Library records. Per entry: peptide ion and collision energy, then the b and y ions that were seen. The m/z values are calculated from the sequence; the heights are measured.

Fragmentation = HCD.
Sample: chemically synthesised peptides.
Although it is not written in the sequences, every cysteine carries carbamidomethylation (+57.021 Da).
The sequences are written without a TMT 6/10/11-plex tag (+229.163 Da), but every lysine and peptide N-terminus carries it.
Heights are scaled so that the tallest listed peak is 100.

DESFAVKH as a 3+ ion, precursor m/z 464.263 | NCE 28
156.077, 41 = y1
257.171, 9 = y2++
306.705, 7 = y3++
342.224, 4 = y4++
345.197, 2 = b1
459.274, 2 = y6++
474.240, 4 = b2
513.335, 28 = y2
523.795, 1 = y7++
561.272, 15 = b3
612.403, 7 = y3
618.355, 100 = b7++
683.440, 3 = y4
708.340, 18 = b4
779.377, 24 = b5
878.446, 5 = b6

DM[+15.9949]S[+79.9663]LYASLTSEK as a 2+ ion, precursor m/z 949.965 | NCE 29
345.197, 94 = b1
376.276, 100 = y1
492.233, 19 = b2
505.318, 25 = y2
592.350, 54 = y3
659.231, 5 = b3
693.398, 64 = y4
806.482, 33 = y5
893.514, 91 = y6
935.378, 23 = b5
964.551, 78 = y7
1006.415, 14 = b6
1127.615, 53 = y8
1240.699, 41 = y9
1407.697, 6 = y10
1554.732, 7 = y11

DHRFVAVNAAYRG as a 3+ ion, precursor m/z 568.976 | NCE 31
319.682, 6 = b3++
345.197, 64 = b1
393.216, 2 = b4++
442.751, 2 = b5++
466.241, 2 = y4
478.269, 3 = b6++
527.803, 2 = b7++
584.825, 5 = b8++
612.336, 2 = y11++
620.343, 7 = b9++
651.321, 7 = y6
655.862, 10 = b10++
680.865, 100 = y12++
737.394, 3 = b11++
750.389, 4 = y7
821.426, 5 = y8
920.495, 2 = y9
1067.563, 4 = y10

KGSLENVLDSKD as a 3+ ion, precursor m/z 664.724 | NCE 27
366.244, 5 = b3++
422.786, 10 = b4++
487.308, 35 = b5++
491.303, 5 = y2
544.329, 50 = b6++
578.335, 45 = y3
593.863, 100 = b7++
650.405, 65 = b8++
693.362, 45 = y4
707.919, 70 = b9++
751.435, 5 = b10++
806.446, 35 = y5
905.514, 5 = y6
1019.557, 5 = y7

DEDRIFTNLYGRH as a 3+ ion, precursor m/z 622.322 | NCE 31
156.077, 100 = y1
312.178, 2 = y2
345.197, 28 = b1
369.199, 4 = y3
373.188, 32 = b4++
429.730, 4 = b5++
474.240, 26 = b2
503.264, 4 = b6++
532.263, 12 = y4
553.788, 4 = b7++
589.267, 28 = b3
610.809, 12 = b8++
638.849, 24 = y10++
645.347, 6 = y5
667.351, 18 = b9++
696.363, 20 = y11++
748.883, 10 = b10++
759.390, 8 = y6
760.884, 10 = y12++
777.393, 12 = b11++
855.444, 30 = b12++
860.437, 8 = y7
1007.506, 6 = y8

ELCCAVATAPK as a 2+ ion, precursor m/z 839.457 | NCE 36
359.213, 35 = b1
376.276, 25 = y1
472.297, 15 = b2
473.328, 100 = y2
544.366, 21 = y3
632.328, 13 = b3
645.413, 19 = y4
716.450, 26 = y5
792.358, 17 = b4
815.519, 11 = y6
863.395, 38 = b5
886.556, 6 = y7
962.464, 37 = b6
1033.501, 29 = b7
1046.587, 8 = y8
1134.548, 21 = b8
1205.586, 18 = b9
1206.617, 14 = y9
1319.701, 6 = y10

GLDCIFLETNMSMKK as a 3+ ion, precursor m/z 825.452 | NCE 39
287.192, 22 = b1
367.270, 5 = y2++
376.276, 85 = y1
400.276, 18 = b2
432.791, 6 = y3++
476.307, 18 = y4++
515.303, 100 = b3
541.827, 13 = y5++
598.848, 13 = y6++
649.372, 27 = y7++
675.333, 71 = b4
713.894, 12 = y8++
733.534, 13 = y2
770.436, 15 = y9++
788.417, 63 = b5
843.970, 17 = y10++
864.574, 14 = y3
935.486, 52 = b6
951.606, 21 = y4
980.527, 7 = y12++
1048.570, 18 = b7
1082.647, 12 = y5
1177.612, 10 = b8
1196.690, 12 = y6
1297.737, 8 = y7
1426.780, 7 = y8

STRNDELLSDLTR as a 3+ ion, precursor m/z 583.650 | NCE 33
175.119, 27 = y1
287.679, 5 = b3++
344.701, 2 = b4++
389.251, 31 = y3
402.214, 76 = b5++
418.250, 1 = b2
466.735, 19 = b6++
504.278, 5 = y4
523.277, 13 = b7++
579.819, 13 = b8++
591.310, 20 = y5
623.335, 6 = b9++
680.849, 100 = b10++
704.394, 19 = y6
737.391, 15 = b11++
787.915, 10 = b12++
817.478, 14 = y7
946.520, 27 = y8
1061.547, 2 = y9
1175.590, 2 = y10

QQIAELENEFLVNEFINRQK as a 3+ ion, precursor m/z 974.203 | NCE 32
120.081, 23 = imm. F
330.721, 9 = y3++
358.229, 100 = b1
376.276, 50 = y1
387.743, 14 = y4++
444.285, 6 = y5++
486.287, 94 = b2
504.334, 33 = y2
517.819, 64 = y6++
582.340, 15 = y7++
599.371, 95 = b3
639.362, 24 = y8++
660.435, 6 = y3
670.409, 61 = b4
688.896, 29 = y9++
745.438, 21 = y10++
774.478, 21 = y4
799.451, 92 = b5
818.972, 42 = y11++
883.494, 15 = y12++
887.562, 20 = y5
912.535, 50 = b6
940.515, 45 = y13++
1005.036, 27 = y14++
1034.631, 24 = y6
1041.578, 42 = b7
1061.578, 39 = y15++
1126.100, 27 = y16++
1155.621, 11 = b8
1161.618, 65 = y17++
1163.673, 12 = y7
1209.137, 9 = b18++
1218.160, 17 = y18++
1273.166, 14 = b19++
1277.716, 39 = y8
1282.190, 33 = y19++
1284.663, 27 = b9
1376.785, 21 = y9
1431.732, 12 = b10
1489.869, 6 = y10
1544.816, 6 = b11
1636.937, 5 = y11

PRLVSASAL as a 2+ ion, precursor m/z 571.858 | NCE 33
132.102, 24 = y1
203.139, 26 = y2
290.171, 5 = y3
348.242, 7 = b4++
391.758, 8 = b5++
427.276, 18 = b6++
470.793, 92 = b7++
506.311, 100 = b8++
695.477, 6 = b4
782.509, 5 = b5
853.546, 13 = b6
940.578, 25 = b7
1011.615, 16 = b8

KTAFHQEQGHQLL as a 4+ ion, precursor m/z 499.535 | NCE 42
132.102, 11 = y1
245.186, 8 = y2
294.218, 7 = b1++
344.742, 16 = b2++
348.552, 8 = b5+++
380.260, 76 = b3++
391.238, 24 = b6+++
434.252, 22 = b7+++
453.794, 100 = b4++
476.938, 13 = b8+++
495.945, 17 = b9+++
522.324, 92 = b5++
541.632, 5 = b10+++
586.353, 39 = b6++
650.874, 40 = b7++
688.476, 4 = b2
714.904, 18 = b8++
743.414, 25 = b9++
759.513, 9 = b3
906.581, 15 = b4
1043.640, 5 = b5

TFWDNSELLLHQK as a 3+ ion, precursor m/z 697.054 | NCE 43
321.200, 36 = y3++
331.218, 24 = b1
376.276, 81 = y1
377.742, 3 = y4++
478.286, 37 = b2
504.334, 100 = y2
641.393, 45 = y3
664.366, 17 = b3
754.477, 13 = y4
779.393, 39 = b4
867.561, 4 = y5
893.435, 14 = b5
980.468, 11 = b6
1109.510, 31 = b7
1222.594, 10 = b8
1335.678, 3 = b9

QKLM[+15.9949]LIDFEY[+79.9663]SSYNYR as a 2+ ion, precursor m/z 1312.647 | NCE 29
175.119, 38 = y1
338.182, 24 = y2
358.229, 24 = b1
452.225, 21 = y3
615.289, 20 = y4
702.321, 16 = y5
715.487, 39 = b2
789.353, 13 = y6
828.571, 47 = b3
975.606, 9 = b4
1032.382, 33 = y7
1088.690, 12 = b5
1134.036, 14 = y15++
1201.774, 33 = b6
1225.591, 8 = b15++
1308.493, 100 = y9
1316.801, 76 = b7
1423.520, 18 = y10
1592.912, 9 = b9